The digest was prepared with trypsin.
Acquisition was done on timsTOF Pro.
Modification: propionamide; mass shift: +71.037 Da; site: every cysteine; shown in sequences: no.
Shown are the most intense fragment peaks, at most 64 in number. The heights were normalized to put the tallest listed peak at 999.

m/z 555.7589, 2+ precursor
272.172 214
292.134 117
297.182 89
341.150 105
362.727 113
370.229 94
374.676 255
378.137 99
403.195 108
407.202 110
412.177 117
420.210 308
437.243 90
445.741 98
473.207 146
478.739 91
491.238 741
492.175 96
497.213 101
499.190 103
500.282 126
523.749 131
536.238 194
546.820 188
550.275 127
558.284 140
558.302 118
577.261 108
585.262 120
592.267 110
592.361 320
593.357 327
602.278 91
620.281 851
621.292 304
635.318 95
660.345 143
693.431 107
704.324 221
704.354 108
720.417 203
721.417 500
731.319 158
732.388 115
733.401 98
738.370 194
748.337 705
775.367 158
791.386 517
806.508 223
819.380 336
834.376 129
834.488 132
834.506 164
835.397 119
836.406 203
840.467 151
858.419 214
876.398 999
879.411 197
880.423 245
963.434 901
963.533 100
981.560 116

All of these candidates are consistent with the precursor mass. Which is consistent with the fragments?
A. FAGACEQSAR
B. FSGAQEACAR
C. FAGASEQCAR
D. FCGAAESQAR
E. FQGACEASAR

Option B. Matching b and y ions: 1 for A, 9 for B, 2 for C, 1 for D and 1 for E.

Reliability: very strong, 99%
Explained peaks: {"b3+": 292.13, "y6++": 374.68, "y3+": 420.21, "b5-H2O+": 473.21, "y4+": 491.24, "y5-H2O+": 602.28, "y5+": 620.28, "y6-NH3+": 731.32, "y6+": 748.34, "y7+": 819.38, "y8+": 876.40, "y9+": 963.43}